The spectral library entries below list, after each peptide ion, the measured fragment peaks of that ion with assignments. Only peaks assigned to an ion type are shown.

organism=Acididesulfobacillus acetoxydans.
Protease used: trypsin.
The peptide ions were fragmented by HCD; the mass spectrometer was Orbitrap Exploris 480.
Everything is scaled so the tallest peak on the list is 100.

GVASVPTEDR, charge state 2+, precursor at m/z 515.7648
102.056 | 5 <imm(E)>; 129.103 | 41 <a2>; 157.098 | 18 <b2>; 159.078 | 3 <int AS>; 175.120 | 23 <y1>; 187.110 | 2 <int SV>
199.109 | 3 <int PT>; 200.142 | 2 <a3>; 228.135 | 8 <b3>; 290.149 | 4 <y2>; 297.157 | 15 <b4-H2O>; 309.150 | 11 <y5++>
315.168 | 7 <b4>; 396.227 | 6 <b5-H2O>; 520.244 | 2 <y4>; 594.325 | 2 <b7-H2O>; 599.281 | 2 <y5-H2O>; 600.272 | 3 <y5-NH3>
617.293 | 100 <y5>; 716.365 | 10 <y6>; 803.395 | 17 <y7>; 874.432 | 26 <y8>
Certainty: confident

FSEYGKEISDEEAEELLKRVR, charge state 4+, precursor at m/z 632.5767
102.056 | 9 <imm(E)>; 120.081 | 100 <imm(F)>; 136.076 | 14 <imm(Y)>; 175.120 | 13 <y1>; 207.114 | 28 <a2>; 217.101 | 6 <b2-H2O>
235.108 | 17 <b2>; 346.139 | 8 <b3-H2O>; 364.154 | 5 <b3>; 428.254 | 6 <int GKEI>; 457.302 | 7 <y7++>; 521.825 | 9 <y8++>
557.343 | 24 <y9++>; 621.867 | 17 <y10++>; 648.688 | 5 <y16+++>; 649.024 | 10 <y16+++ isotope>; 667.693 | 10 <y17+++>; 668.029 | 14 <y17+++ isotope>
686.392 | 23 <y11++>; 722.052 | 24 <y18+++>; 722.382 | 37 <y18+++ isotope>; 743.901 | 27 <y12++>; 765.064 | 12 <y19+++>; 765.398 | 26 <y19+++ isotope>
787.416 | 41 <y13++>; 794.078 | 55 <y20+++>; 843.959 | 30 <y14++>; 899.472 | 7 <y15-H2O++>; 908.482 | 34 <y15++>; 972.526 | 7 <y16++>
1001.047 | 14 <y17++>
Certainty: confident

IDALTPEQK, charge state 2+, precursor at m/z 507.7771
101.072 | 6 <imm(Q)>; 129.103 | 18 <y1-H2O>; 130.087 | 4 <y1-NH3>; 147.114 | 5 <y1>; 157.134 | 10 <int AL-CO>; 171.114 | 4 <int TP-CO>
185.130 | 6 <int AL>; 199.109 | 3 <int TP>; 201.124 | 35 <a2>; 227.105 | 4 <int PE>; 229.119 | 72 <b2>; 257.162 | 5 <y2-H2O>
258.146 | 10 <y2-NH3>; 275.173 | 19 <y2>; 282.146 | 2 <b3-H2O>; 286.179 | 2 <int ALT>; 300.157 | 43 <b3>; 355.162 | 14 <int PEQ>
384.722 | 6 <y7-H2O++>; 386.203 | 3 <y3-H2O>; 401.204 | 5 <int DALT>; 404.216 | 6 <y3>; 456.214 | 4 <int TPEQ>; 483.257 | 5 <y4-H2O>
484.248 | 4 <y4-NH3>; 501.269 | 100 <y4>; 514.288 | 3 <b5>; 584.307 | 7 <y5-H2O>; 602.317 | 56 <y5>; 697.393 | 4 <y6-H2O>
715.401 | 18 <y6>; 786.441 | 63 <y7>; 883.451 | 9 <y8-H2O>; 901.467 | 67 <y8>
Certainty: confident

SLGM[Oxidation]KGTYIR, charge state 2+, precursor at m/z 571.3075
104.053 | 4 <imm(M)>; 173.129 | 29 <a2>; 175.120 | 24 <y1>; 201.123 | 11 <b2>; 258.146 | 12 <b3>; 405.179 | 4 <b4>
439.251 | 28 <y8-CH4SO++>; 442.737 | 6 <y7++>; 471.251 | 27 <y8++>; 539.308 | 100 <prec-CH4SO++>; 562.291 | 20 <prec-H2O++>; 609.337 | 35 <y5>
737.443 | 20 <y6>; 877.494 | 21 <y8-CH4SO>; 941.485 | 16 <y8>
Certainty: confident

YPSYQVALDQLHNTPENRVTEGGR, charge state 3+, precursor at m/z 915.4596
101.072 | 13 <imm(Q)>; 102.055 | 11 <imm(E)>; 136.076 | 33 <imm(Y)>; 175.120 | 20 <y1>; 233.130 | 26 <a2>; 261.125 | 22 <b2>
330.145 | 9 <b3-H2O>; 348.157 | 26 <b3>; 379.162 | 13 <int SYQ>; 476.216 | 19 <int PSYQ>; 493.205 | 12 <b4-H2O>; 557.784 | 14 <y10++>
575.282 | 14 <int PSYQV>; 639.272 | 11 <b5>; 665.333 | 16 <y12++>; 733.860 | 17 <y13++>; 790.394 | 13 <y14++>; 828.745 | 14 <y22+++>
854.430 | 40 <y15++>; 871.445 | 34 <y8-NH3>; 909.450 | 23 <prec-H2O+++>; 909.780 | 43 <prec-NH3+++>; 911.947 | 30 <y16++>; 968.480 | 36 <y17++>
1004.008 | 100 <y18++>; 1053.544 | 81 <y19++>; 1109.063 | 22 <y20-NH3++>; 1117.575 | 52 <y20++>; 1199.086 | 33 <y21++>; 1242.621 | 63 <y22++>
Certainty: confident